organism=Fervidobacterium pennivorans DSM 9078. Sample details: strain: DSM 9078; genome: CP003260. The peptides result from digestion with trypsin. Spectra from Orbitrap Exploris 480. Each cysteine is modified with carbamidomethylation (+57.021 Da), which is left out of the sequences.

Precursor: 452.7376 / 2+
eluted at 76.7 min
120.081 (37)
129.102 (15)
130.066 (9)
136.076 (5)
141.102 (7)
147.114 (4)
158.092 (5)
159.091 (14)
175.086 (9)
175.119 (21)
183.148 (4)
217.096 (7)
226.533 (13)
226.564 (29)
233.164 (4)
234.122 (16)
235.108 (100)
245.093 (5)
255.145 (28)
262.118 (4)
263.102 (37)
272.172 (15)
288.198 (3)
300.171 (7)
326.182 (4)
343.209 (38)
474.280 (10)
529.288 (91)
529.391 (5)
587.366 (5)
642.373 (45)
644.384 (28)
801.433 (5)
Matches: {"DFLWAPR": 0.99}
Modifications: none
Monoisotopic mass: 903.4603 Da
Explained intensity: 71%
Backbone bonds with an ion: 5 of 6
Source protein: Transporter (Ferpe_1820, H9UEC8)
Residues: 235-241
Protein's organism: Fervidobacterium pennivorans
Peptide ends: one end was not made by the enzyme
Order taken from the database: D1-F2
Peak annotations: y1 175.119, y2 272.172, y3 343.209, y4 529.288, y5 642.373, b2 263.102, y1-NH3 158.092, y2-NH3 255.145, y3-NH3 326.182, b2-H2O 245.093, a2 235.108, internal LW 300.171, immonium F 120.081, immonium W 159.091